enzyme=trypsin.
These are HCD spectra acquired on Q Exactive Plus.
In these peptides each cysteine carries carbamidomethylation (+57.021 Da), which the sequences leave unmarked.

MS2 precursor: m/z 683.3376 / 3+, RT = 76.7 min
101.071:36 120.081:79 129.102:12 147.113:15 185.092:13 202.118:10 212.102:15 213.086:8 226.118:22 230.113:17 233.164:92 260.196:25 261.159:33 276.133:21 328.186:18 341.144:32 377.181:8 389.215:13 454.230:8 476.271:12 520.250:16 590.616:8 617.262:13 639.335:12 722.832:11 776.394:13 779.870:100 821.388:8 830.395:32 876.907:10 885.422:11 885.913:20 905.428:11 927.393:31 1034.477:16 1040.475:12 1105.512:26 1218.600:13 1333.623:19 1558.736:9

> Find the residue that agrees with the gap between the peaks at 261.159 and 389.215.
gap=128.056; residue=glutamine (Q); residue mass=128.059

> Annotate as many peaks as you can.
y1 +K: 147.113
y2 +L: 260.196
y4 +SE: 476.271
y5 +Y: 639.335
y6 +H: 776.394
y7 +E: 905.428
y8 +E: 1034.477
y9 +A: 1105.512
y10 +L: 1218.600
y11 +D: 1333.623
y13 +PQ: 1558.736
y13++: 779.870
b2 +LF: 261.159
b3 +Q: 389.215
b7: 830.395
y1-H2O: 129.102
y12-NH3++: 722.832
y15-H2O++: 885.422
b14-H2O++: 821.388
a2: 233.164
int QT-CO: 202.118
int QT-H2O: 212.102
int PQ: 226.118
int QT: 230.113
int FQ: 276.133
int PQD: 341.144
int FQT: 377.181
int PQDL: 454.230
Q immonium: 101.071
F immonium: 120.081

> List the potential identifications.
#1 LFQTPQDLAEEHYSELK: firm

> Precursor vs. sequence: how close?
The calculated value is m/z 683.3372, and the resulting error is +0.6 ppm.

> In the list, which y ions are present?
y1, y2, y4, y5, y6, y7, y8, y9, y10, y11 and y13.

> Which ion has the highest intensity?
At m/z 779.870: y13++, corresponding to the last 13 residues (PQDLAEEHYSELK), charge 2+.